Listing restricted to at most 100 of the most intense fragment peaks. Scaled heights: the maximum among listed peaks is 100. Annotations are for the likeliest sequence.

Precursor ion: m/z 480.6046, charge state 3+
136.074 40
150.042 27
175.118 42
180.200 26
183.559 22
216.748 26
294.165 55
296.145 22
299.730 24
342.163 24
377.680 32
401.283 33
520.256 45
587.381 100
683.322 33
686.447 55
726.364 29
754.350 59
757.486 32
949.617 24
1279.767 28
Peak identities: 401.283 y3 +RII; 686.447 y6 +ATL; 757.486 y7 +A; 683.322 b3 +[TMTpro]-SC[Carbamidomethyl]M; 754.350 b4 +A
Suggested sequence: [TMTpro]-SC[Carbamidomethyl]MAATLRII
Posterior probability: 65%
Other candidates: something else (35%)

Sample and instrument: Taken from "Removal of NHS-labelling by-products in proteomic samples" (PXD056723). Species listed for the study: Homo sapiens and Bos taurus. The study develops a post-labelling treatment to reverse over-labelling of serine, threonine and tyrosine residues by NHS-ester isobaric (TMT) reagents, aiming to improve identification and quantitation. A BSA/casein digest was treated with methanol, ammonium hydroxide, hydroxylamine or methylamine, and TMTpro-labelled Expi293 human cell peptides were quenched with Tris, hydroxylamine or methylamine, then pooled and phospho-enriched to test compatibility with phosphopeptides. Recorded for this sample: strain: Expi293; material: cell line tryptic peptides; treatment: pooled quench conditions; extract: phosphopeptide enriched (Zr IMAC); pooled channels: Tris, hydroxylamine, methylamine quench. The proteins had been digested by trypsin. Fragmentation was carried out by HCD, with Orbitrap Ascend as the instrument.